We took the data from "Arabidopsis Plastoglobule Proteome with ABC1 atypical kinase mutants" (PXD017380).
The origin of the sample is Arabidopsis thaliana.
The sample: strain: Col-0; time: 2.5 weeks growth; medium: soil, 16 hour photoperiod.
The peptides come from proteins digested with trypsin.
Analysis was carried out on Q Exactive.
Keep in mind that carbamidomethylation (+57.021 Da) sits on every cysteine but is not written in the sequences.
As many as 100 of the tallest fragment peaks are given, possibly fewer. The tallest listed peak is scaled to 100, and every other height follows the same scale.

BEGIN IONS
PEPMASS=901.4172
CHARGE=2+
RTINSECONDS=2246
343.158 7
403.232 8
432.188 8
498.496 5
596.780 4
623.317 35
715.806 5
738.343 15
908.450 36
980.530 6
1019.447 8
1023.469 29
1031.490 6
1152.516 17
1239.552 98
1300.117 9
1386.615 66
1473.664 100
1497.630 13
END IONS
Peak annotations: y3 +DLR = 403.232; y5 +GY = 623.317; y6 +D = 738.343; y8 +GI = 908.450; y9 +D = 1023.469; y10 +E = 1152.516; y11 +S = 1239.552; y12 +F = 1386.615; y13 +S = 1473.664
ID: SAGLSFSEDGIDGYDLR (confidence 99%)
Theoretical neutral mass: 1800.8166 Da
Matched intensity: 86%
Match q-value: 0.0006
Neutral mass: 1800.820 Da
Residues the ladder does not order: S1-L4, G10-I11, G13-Y14, D15-R17